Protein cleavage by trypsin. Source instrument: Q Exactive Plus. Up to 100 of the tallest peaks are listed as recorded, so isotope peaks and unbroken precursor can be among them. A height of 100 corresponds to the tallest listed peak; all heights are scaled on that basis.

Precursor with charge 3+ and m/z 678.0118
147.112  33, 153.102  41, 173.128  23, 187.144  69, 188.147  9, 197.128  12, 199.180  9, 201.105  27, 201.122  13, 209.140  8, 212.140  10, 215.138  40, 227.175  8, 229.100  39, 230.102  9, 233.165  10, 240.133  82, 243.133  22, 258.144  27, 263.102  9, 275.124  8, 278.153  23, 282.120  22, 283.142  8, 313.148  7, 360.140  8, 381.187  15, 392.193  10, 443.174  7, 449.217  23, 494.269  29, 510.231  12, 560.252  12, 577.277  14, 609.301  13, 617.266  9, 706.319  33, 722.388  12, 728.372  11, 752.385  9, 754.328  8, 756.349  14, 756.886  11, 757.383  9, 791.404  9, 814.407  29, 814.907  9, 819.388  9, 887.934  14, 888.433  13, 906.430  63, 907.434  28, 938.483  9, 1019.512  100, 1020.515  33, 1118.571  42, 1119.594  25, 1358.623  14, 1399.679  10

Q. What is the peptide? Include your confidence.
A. GSIFN[Deamidated]LGSHVLSLEQGNMK
Reliability: 0.98
Not ruled out: none in contention

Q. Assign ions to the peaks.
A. 147.112: y1 | 173.128: SI-CO internal | 201.122: SI internal | 215.138: LE-CO internal | 240.133: b3-H2O | 243.133: LE internal | 258.144: b3 | 263.102: FN[Deamidated] internal | 278.153: y2 | 282.120: GSH internal | 381.187: GSHV internal | 392.193: y3 | 449.217: y4 | 560.252: y5-NH3 | 577.277: y5 | 706.319: y6 | 728.372: b14++ | 756.886: y14++ | 757.383: y14++ isotope | 814.407: y15++ | 814.907: y15++ isotope | 819.388: y7 | 887.934: y16++ | 888.433: y16++ isotope | 906.430: y8 | 907.434: y8 isotope | 1019.512: y9 | 1020.515: y9 isotope | 1118.571: y10 | 1399.679: y13

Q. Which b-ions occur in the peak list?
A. b3 and b14.

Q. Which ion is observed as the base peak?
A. m/z 1019.512 corresponds to y9, i.e. the last 9 residues (LSLEQGNMK), charge 1+.

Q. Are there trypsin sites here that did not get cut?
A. None were missed.

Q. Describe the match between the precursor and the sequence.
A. The calculated m/z is 678.0105, so the error is +2.0 ppm.